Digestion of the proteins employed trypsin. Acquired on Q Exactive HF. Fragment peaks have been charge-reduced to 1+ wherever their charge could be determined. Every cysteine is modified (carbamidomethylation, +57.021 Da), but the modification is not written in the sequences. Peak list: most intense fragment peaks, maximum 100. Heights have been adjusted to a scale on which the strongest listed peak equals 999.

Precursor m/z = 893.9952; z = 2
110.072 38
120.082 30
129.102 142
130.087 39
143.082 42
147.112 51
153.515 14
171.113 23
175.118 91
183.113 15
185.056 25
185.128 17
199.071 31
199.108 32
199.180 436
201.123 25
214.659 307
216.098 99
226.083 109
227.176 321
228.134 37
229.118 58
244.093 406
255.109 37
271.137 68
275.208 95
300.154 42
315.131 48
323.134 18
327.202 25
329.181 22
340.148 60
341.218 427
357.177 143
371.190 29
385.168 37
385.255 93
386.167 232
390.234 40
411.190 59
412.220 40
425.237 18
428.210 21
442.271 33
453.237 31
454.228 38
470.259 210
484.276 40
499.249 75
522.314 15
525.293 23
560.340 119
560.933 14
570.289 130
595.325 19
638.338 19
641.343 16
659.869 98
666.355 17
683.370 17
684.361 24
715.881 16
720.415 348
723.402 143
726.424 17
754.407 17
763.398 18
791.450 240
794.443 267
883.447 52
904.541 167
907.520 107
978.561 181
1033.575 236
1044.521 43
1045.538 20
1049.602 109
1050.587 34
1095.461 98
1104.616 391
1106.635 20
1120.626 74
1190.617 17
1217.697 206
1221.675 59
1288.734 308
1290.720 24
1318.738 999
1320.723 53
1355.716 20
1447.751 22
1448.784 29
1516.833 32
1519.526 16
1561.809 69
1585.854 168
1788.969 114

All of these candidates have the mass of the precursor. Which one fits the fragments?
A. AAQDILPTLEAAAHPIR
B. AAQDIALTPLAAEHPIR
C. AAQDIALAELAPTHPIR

C, i.e. AAQDIALAELAPTHPIR. Series b and y, matched ions: 9 for A, 13 for B and 19 for C.

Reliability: 99%
Fragment annotation: H immonium = 110.072; b2 = 143.082; y1 = 175.118; b3 = 271.137; int(DIA) = 300.154; int(AQD) = 315.131; int(QDI) = 357.177; y3 = 385.255; b4 = 386.167; int(AQDI) = 428.210; b5 = 499.249; y4 = 522.314; b6 = 570.289; b7 = 683.370; y6 = 720.415; b8 = 754.407; y7 = 791.450; b9 = 883.447; y8 = 904.541; y9 = 1033.575; y10 = 1104.616; y11 = 1217.697; y12 = 1288.734; y14 = 1516.833